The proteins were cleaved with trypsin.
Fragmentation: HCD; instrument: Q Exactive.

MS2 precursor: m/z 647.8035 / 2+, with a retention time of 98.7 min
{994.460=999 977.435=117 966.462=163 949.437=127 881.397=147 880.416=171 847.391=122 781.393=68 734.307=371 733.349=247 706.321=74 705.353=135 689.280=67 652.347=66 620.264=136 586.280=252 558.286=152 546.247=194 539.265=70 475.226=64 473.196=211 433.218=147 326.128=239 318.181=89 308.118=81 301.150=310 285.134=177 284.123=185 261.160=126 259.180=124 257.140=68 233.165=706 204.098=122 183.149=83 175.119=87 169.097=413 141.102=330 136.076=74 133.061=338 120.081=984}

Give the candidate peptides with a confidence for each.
{"FIGMHFFNPAN": "99%"}

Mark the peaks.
[(120.081, "imm. F"), (133.061, "y1"), (141.102, "internal PA-28"), (169.097, "internal PA"), (204.098, "y2"), (233.165, "a2"), (257.140, "internal HF-28"), (261.160, "b2"), (284.123, "y3-17"), (285.134, "internal HF"), (301.150, "y3"), (318.181, "b3"), (326.128, "internal GMH"), (473.196, "internal GMHF"), (546.247, "internal HFFN"), (558.286, "a5"), (586.280, "b5"), (705.353, "a6"), (733.349, "b6"), (880.416, "b7"), (966.462, "a8"), (977.435, "y8"), (994.460, "b8")]

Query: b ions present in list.
b2, b3, b5, b6, b7 and b8.